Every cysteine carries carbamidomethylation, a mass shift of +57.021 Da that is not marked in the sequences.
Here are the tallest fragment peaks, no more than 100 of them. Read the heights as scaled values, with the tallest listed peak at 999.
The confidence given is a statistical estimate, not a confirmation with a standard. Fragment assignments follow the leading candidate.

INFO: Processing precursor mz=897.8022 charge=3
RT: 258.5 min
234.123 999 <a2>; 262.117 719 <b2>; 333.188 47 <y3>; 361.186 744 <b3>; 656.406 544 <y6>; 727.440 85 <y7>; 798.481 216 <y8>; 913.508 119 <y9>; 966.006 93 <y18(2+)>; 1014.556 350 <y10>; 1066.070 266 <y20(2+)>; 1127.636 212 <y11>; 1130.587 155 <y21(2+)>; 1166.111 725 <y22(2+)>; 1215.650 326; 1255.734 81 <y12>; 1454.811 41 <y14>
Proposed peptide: NFVAESLEEAFAQKLTDAAPLIASR
ID confidence: 0.40
Close rivals: NFVAESIEEAFAQKLTDAAPLIASR, 0.40; NFVAESLEQAFAEKLTDAAPLIASR, 0.20
Measured neutral mass: 2690.385 Da

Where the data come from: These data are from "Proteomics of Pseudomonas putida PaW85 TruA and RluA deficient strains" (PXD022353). Sample species: Pseudomonas putida KT2440. For digestion, trypsin was used. Run on LTQ Orbitrap XL.